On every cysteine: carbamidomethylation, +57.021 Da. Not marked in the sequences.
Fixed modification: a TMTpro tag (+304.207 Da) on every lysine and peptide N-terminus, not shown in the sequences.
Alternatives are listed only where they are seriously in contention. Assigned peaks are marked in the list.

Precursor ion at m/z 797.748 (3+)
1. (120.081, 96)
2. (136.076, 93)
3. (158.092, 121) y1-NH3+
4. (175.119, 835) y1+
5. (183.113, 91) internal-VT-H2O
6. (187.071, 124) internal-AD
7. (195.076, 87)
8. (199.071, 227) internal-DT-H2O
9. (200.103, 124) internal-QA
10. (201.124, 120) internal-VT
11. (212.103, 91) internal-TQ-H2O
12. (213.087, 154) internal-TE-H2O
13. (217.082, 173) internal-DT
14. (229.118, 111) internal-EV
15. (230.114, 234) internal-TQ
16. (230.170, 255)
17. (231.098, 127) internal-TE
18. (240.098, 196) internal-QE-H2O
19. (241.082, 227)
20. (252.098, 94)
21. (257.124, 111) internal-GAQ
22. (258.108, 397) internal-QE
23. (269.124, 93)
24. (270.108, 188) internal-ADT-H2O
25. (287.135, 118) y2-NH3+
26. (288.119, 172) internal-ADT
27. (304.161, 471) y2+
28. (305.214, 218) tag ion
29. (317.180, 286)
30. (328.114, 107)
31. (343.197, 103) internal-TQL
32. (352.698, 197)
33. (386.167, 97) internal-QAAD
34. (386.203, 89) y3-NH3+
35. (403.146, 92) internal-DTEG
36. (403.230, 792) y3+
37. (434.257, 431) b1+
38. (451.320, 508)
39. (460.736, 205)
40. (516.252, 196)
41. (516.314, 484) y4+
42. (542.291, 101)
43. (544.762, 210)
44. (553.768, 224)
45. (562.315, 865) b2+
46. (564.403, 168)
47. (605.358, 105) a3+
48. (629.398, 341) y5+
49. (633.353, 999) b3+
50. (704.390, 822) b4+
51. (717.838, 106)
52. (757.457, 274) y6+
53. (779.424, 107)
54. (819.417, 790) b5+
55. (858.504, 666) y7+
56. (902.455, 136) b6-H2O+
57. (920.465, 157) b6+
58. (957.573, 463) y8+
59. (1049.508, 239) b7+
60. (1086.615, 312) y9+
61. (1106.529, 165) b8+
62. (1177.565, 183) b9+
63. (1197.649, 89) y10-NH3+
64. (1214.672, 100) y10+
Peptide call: EQAADTEGAQEVTQLLVER
Confidence in the match: very high, 99%
Mods: only the fixed ones; Elemental formula: C94[13C]7H168N26[15N]2O38; Intensity explained: 80%; Cleavages seen: 18 of 18; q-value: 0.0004; Protein: AP-3 complex subunit delta-1 (Ap3d1, F7F0K5); Order taken from the database: none

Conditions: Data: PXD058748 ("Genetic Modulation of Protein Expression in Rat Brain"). Species: Rattus norvegicus. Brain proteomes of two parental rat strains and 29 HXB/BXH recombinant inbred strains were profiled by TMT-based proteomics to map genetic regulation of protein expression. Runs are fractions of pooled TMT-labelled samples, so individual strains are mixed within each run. Sample conditions: material: whole brain. Digestion: trypsin. Mass spectrometer: Orbitrap Fusion. Fragmentation method: HCD.